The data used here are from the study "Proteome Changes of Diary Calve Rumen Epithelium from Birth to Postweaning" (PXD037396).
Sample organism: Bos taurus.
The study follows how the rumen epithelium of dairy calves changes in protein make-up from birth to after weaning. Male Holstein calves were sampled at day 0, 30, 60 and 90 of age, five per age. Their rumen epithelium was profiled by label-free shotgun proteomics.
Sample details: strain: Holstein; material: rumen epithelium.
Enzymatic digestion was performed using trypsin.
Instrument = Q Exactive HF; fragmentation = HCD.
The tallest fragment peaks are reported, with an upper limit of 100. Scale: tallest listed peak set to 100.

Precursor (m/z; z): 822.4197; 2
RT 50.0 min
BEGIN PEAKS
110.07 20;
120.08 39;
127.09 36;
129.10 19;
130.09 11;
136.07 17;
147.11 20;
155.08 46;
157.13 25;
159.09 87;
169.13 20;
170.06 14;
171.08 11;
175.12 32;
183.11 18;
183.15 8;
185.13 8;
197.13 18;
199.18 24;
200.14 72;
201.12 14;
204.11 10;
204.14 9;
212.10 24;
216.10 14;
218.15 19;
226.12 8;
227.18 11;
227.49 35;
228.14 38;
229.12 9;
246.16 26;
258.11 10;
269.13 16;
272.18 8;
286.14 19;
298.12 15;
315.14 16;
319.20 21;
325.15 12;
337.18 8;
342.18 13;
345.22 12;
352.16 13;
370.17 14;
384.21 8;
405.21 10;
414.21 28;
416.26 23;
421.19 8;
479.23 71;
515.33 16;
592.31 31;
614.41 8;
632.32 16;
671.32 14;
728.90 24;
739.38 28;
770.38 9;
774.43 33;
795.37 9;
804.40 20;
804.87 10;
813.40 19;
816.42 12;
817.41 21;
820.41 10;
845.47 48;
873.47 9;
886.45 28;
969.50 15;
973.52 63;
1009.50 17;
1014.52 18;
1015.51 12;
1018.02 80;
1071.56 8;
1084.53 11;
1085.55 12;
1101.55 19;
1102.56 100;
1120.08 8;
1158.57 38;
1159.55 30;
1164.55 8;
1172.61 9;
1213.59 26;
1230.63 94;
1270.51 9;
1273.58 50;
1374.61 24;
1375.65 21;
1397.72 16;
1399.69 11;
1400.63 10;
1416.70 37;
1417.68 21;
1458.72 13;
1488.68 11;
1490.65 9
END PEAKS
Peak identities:
m/z 175.12: y1
m/z 345.22: y3
m/z 416.26: y4
m/z 515.33: y5
m/z 774.43: y7
m/z 845.47: y8
m/z 973.52: y9
m/z 1102.56: y10
m/z 1230.63: y11
m/z 1416.70: y12
m/z 228.14: b2
m/z 414.21: b3
m/z 671.32: b5
m/z 1085.55: y10-NH3
m/z 1213.59: y11-NH3
m/z 1399.69: y12-NH3
m/z 200.14: a2
m/z 159.09: imm W
Peptide matches:
  NLWQEQAC[+57.0215]VVAGLR [99%]
PTMs: carbamidomethylation on C8
Theoretical neutral mass: 1642.8250 Da
Matched intensity: 33%
Protein match: Prostamide/prostaglandin F synthase (PRXL2B, Q58CY6)